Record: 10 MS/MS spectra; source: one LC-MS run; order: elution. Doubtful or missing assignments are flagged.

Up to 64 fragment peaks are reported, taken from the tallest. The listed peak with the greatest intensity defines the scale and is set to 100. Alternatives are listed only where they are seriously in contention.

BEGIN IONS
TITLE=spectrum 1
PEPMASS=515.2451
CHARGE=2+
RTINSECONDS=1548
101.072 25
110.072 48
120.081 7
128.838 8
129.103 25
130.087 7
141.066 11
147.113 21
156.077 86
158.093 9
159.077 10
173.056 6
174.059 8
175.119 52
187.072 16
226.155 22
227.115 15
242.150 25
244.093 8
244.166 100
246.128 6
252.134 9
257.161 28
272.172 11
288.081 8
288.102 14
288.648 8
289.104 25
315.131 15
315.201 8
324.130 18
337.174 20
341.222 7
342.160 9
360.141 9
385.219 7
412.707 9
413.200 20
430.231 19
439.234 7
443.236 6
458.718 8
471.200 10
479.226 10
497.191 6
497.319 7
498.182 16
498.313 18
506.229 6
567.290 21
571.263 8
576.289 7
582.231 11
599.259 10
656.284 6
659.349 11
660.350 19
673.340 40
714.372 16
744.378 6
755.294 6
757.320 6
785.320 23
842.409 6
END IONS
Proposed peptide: ADQFHGEPK picked at isotope +1
Estimated probability: 0.99
Peak labels: 101.072 = Imm-Q; 110.072 = Imm-H; 120.081 = Imm-F; 129.103 = y1-H2O+; 130.087 = y1-NH3+; 147.113 = y1+; 159.077 = a2+; 187.072 = b2+; 226.155 = y2-H2O+; 244.166 = y2+; 315.131 = b3+; 324.130 = int HGE; 342.160 = int FHG; 412.707 = y7-H2O++; 413.200 = y4-NH3+; 430.231 = y4+; 471.200 = int FHGE; 479.226 = y8++; 506.229 = prec-NH3++; 567.290 = y5+; 571.263 = a5+; 582.231 = b5-NH3+; 599.259 = b5+; 656.284 = b6+; 785.320 = b7+

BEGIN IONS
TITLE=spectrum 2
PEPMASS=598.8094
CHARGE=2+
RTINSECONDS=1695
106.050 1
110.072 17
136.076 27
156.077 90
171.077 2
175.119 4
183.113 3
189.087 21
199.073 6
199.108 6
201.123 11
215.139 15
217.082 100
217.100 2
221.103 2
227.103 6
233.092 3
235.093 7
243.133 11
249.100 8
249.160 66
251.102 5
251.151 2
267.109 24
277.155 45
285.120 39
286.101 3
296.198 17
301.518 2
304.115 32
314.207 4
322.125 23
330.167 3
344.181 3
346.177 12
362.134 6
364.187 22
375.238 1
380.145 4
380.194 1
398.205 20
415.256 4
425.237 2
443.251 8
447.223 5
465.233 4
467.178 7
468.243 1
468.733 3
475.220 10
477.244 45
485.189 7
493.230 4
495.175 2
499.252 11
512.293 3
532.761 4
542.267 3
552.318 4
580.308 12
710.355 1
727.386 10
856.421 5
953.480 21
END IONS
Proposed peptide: LEPEQSHVTR picked at isotope +1
Estimated probability: 0.99
Peak labels: 110.072 = Imm-H; 175.119 = y1+; 215.139 = a2+; 243.133 = b2+; 375.238 = y3+; 468.243 = y8-H2O++; 468.733 = y8-NH3++; 477.244 = y8++; 512.293 = y4+; 532.761 = y9-H2O++; 710.355 = y6-NH3+; 727.386 = y6+; 856.421 = y7+; 953.480 = y8+

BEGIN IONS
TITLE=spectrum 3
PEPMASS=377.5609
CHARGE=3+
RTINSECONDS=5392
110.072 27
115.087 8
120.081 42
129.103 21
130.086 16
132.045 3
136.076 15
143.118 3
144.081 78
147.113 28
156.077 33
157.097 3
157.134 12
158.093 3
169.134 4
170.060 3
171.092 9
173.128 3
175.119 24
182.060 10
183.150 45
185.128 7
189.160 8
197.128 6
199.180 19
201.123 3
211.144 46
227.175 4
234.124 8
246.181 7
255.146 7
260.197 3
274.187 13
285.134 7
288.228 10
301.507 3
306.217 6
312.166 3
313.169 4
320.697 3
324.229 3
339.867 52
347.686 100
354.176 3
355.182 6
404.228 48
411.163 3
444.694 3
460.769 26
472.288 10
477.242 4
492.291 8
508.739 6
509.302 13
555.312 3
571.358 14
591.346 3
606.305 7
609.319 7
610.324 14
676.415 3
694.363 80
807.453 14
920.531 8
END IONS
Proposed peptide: LPLLPH[+57.0215]EVR
Estimated probability: 0.60
Alternative assignments: LPLLPHE[+57.0215]VR (confidence 0.15); something unlisted (confidence 0.25)
Peak labels for the first candidate: 110.072 = Imm-H; 158.093 = y1-NH3+; 175.119 = y1+; 183.150 = a2+; 199.180 = int LL-CO; 211.144 = b2+; 227.175 = int LL; 274.187 = y2+; 306.217 = b3-H2O+; 324.229 = b3+; 339.867 = y8+++; 347.686 = y5++; 404.228 = y6++; 460.769 = y7++; 509.302 = y8++; 694.363 = y5+; 807.453 = y6+; 920.531 = y7+

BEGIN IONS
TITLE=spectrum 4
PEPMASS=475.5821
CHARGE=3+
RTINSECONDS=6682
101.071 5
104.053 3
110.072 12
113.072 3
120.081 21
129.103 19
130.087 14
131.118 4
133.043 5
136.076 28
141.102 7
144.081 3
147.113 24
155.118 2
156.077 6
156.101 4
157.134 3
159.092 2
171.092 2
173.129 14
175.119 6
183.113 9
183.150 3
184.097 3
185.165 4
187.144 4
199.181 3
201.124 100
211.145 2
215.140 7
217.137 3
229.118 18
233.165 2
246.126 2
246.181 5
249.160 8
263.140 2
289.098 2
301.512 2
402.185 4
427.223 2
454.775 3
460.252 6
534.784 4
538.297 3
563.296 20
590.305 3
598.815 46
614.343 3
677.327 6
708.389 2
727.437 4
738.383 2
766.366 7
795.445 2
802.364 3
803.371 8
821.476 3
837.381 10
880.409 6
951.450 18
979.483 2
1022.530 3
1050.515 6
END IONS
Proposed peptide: DLAGC[+57.0215]IH[+57.0215]GLANVK
Estimated probability: 0.70
Alternative assignments: something unlisted (confidence 0.30)
Peak labels: 110.072 = Imm-H; 129.103 = y1-H2O+; 130.087 = y1-NH3+; 133.043 = Imm-C(cam); 147.113 = y1+; 201.124 = a2+; 229.118 = b2+; 246.181 = y2+; 289.098 = int AGC[+57.0215]; 454.775 = y8++; 534.784 = y9++; 563.296 = y10++; 590.305 = y11-NH3++; 598.815 = y11++; 795.445 = y7+

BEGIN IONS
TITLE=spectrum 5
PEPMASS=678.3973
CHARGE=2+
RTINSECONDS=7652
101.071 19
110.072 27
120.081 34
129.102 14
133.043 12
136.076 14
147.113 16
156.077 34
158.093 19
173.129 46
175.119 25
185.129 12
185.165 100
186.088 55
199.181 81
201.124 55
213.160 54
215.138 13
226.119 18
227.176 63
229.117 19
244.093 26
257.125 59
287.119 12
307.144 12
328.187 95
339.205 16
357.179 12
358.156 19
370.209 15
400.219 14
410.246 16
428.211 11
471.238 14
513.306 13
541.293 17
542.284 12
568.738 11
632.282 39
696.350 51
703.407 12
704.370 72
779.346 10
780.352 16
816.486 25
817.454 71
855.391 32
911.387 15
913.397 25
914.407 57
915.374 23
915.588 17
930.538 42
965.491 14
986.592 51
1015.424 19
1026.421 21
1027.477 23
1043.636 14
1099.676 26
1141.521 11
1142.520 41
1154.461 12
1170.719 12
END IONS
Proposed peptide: NAAIAVLEELK[+57.0215]K
Estimated probability: 0.60
Alternative assignments: NAAIAVLE[+57.0215]ELKK (confidence 0.05); NAAIAVLEE[+57.0215]LKK (confidence 0.05); something unlisted (confidence 0.30)
Peak labels for the first candidate: 129.102 = y1-H2O+; 147.113 = y1+; 158.093 = a2+; 186.088 = b2+; 257.125 = b3+; 370.209 = b4+; 703.407 = y5+; 816.486 = y6+; 986.592 = y8+; 1099.676 = y9+; 1170.719 = y10+

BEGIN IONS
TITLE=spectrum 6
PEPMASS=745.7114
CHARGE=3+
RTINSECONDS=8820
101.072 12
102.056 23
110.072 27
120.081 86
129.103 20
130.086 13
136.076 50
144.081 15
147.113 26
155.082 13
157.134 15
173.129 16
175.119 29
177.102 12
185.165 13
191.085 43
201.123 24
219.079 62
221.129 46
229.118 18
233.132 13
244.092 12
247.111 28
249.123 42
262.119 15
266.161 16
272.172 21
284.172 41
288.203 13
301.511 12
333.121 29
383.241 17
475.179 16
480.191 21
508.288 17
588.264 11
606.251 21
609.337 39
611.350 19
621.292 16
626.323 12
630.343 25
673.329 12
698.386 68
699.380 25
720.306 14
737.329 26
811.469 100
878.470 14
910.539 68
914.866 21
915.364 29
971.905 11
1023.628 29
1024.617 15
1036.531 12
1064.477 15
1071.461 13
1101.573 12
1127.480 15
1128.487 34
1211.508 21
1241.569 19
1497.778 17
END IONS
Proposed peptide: M[+15.9949]ANFSGISSGNELVLSEVVHK picked at isotope +1
Estimated probability: 0.99
Peak labels: 102.056 = Imm-E; 110.072 = Imm-H; 120.081 = Imm-F; 129.103 = y1-H2O+; 130.086 = y1-NH3+; 147.113 = y1+; 155.082 = b2-CH4SO+; 173.129 = int IS-CO; 191.085 = a2+; 201.123 = int IS; 219.079 = b2+; 229.118 = int EV; 244.092 = int NE; 262.119 = int NF; 266.161 = y2-H2O+; 284.172 = y2+; 333.121 = b3+; 383.241 = y3+; 480.191 = b4+; 611.350 = y5+; 673.329 = b7-CH4SO+; 698.386 = y6+; 720.306 = b7-NH3+; 737.329 = b7+; 811.469 = y7+; 910.539 = y8+; 1023.628 = y9+; 1211.508 = b12+; 1497.778 = y14+

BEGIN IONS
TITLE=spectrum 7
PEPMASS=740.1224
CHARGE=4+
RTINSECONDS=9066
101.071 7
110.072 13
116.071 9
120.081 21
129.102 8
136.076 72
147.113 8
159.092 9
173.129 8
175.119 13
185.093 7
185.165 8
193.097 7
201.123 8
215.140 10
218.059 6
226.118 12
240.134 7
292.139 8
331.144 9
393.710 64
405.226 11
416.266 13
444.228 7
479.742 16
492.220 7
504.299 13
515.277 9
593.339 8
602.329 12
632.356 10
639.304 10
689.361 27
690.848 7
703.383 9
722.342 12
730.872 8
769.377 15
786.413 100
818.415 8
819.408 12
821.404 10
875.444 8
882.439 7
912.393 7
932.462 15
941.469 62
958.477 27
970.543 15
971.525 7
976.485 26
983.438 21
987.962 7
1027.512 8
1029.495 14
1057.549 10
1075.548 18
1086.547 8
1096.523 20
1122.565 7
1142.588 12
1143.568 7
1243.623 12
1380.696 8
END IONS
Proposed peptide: GPHLVQADGTVPFWAHTGN[+0.9840]AIPSADQIR picked at isotope +1
Estimated probability: 0.90
Peak labels: 101.071 = Imm-Q; 110.072 = Imm-H; 120.081 = Imm-F; 159.092 = Imm-W; 173.129 = int TV-CO; 175.119 = y1+; 185.093 = int PS; 201.123 = int TV; 292.139 = b3+; 393.710 = y7++; 405.226 = b4+; 416.266 = y3+; 479.742 = b10-H2O++; 504.299 = b5+; 602.329 = y5+; 632.356 = b6+; 639.304 = int PFWAH; 689.361 = y6+; 690.848 = y13++; 703.383 = b7+; 769.377 = y7-NH3+; 786.413 = y7+; 818.415 = b8+; 819.408 = y15++; 875.444 = b9+; 932.462 = y17-H2O++; 941.469 = y17++; 958.477 = b10-H2O+; 970.543 = y9+; 976.485 = b10+; 1029.495 = b20++; 1057.549 = b11-H2O+; 1075.548 = b11+; 1142.588 = y11+; 1243.623 = y12+; 1380.696 = y13+

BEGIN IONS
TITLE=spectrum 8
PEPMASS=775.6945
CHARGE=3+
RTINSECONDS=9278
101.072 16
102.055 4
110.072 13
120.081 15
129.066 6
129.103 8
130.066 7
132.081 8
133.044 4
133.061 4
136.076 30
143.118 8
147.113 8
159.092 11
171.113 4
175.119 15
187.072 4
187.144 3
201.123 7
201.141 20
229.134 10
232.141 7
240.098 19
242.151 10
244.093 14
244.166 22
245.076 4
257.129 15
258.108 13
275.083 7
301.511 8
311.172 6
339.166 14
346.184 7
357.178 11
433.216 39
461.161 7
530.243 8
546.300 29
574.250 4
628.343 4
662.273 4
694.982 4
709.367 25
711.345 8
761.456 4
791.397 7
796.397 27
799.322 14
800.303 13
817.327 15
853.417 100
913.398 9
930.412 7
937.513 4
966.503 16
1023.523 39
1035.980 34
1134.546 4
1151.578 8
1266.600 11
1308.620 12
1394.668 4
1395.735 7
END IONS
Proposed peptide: EQVC[+57.0215]NWLQDQGLGSYISNGR picked at isotope +1
Estimated probability: 0.99
Peak labels: 101.072 = Imm-Q; 102.055 = a1+; 133.044 = Imm-C(cam); 136.076 = Imm-Y; 143.118 = int GL-CO; 159.092 = Imm-W; 171.113 = int GL; 175.119 = y1+; 201.123 = int IS; 232.141 = y2+; 240.098 = b2-H2O+; 242.151 = int LQ; 244.093 = int QD; 258.108 = b2+; 275.083 = int C[+57.0215]N; 339.166 = b3-H2O+; 346.184 = y3+; 357.178 = b3+; 433.216 = y4+; 461.161 = int C[+57.0215]NW; 546.300 = y5+; 709.367 = y6+; 796.397 = y7+; 799.322 = b6-H2O+; 800.303 = b6-NH3+; 817.327 = b6+; 853.417 = y8+; 930.412 = b7+; 966.503 = y9+; 1023.523 = y10+; 1134.546 = y11-NH3+; 1151.578 = y11+; 1266.600 = y12+; 1394.668 = y13+

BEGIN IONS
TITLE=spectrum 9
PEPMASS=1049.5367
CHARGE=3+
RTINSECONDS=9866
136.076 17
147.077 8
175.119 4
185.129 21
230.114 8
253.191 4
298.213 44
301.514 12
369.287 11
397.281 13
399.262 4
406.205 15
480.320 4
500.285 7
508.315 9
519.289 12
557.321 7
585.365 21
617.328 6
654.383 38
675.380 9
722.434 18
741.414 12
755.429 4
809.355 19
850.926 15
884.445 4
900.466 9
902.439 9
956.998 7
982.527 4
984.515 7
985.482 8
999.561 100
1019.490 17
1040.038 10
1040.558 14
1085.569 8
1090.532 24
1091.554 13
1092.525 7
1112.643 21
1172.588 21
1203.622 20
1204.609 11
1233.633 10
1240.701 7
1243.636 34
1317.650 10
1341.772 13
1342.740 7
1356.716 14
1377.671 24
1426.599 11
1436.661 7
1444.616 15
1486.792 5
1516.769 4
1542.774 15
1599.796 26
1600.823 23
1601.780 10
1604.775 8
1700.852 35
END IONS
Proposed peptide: HSVQQDNPLALNTGEQATQLPLNGVLGSSR picked at isotope +2
Estimated probability: 0.80
Alternative assignments: HSVQQDNPLALNTGEQ[+0.9840]ATQLPLNGVLGSSR picked at isotope +1 (confidence 0.05); something unlisted (confidence 0.15)
Peak labels for the first candidate: 175.119 = y1+; 298.213 = int LAL; 406.205 = y4+; 500.285 = y10++; 519.289 = y5+; 675.380 = y7+; 809.355 = b7+; 902.439 = b17++; 982.527 = y10-NH3+; 999.561 = y10+; 1019.490 = b9+; 1090.532 = b10+; 1112.643 = y11+; 1203.622 = b11+; 1240.701 = y12+; 1317.650 = b12+; 1604.775 = b15+

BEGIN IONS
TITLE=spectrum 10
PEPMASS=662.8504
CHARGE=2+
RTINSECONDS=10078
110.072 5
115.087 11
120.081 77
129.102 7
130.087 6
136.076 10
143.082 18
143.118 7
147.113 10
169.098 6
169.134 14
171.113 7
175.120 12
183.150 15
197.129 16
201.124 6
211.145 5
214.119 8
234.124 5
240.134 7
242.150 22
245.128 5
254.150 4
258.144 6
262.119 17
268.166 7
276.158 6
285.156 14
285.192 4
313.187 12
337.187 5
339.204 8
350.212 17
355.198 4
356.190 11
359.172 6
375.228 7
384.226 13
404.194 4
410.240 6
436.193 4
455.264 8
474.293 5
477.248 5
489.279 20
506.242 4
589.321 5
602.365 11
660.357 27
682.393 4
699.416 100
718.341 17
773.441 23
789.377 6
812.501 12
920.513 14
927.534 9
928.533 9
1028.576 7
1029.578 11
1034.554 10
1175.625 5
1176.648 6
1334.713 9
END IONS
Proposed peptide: AAFNFIADVVEK picked at isotope +1
Estimated probability: 0.99
Peak labels: 115.087 = a2+; 120.081 = Imm-F; 129.102 = y1-H2O+; 130.087 = y1-NH3+; 143.082 = b2+; 147.113 = y1+; 258.144 = y2-H2O+; 276.158 = y2+; 375.228 = y3+; 404.194 = b4+; 474.293 = y4+; 589.321 = y5+; 660.357 = y6+; 773.441 = y7+; 920.513 = y8+; 1034.554 = y9+

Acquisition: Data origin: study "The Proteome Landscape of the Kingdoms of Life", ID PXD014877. Sample details: organism: Gallus gallus; fraction: high-pH fraction 7. Cleavage enzyme: trypsin. Which instrument and fragmentation? Q Exactive and HCD.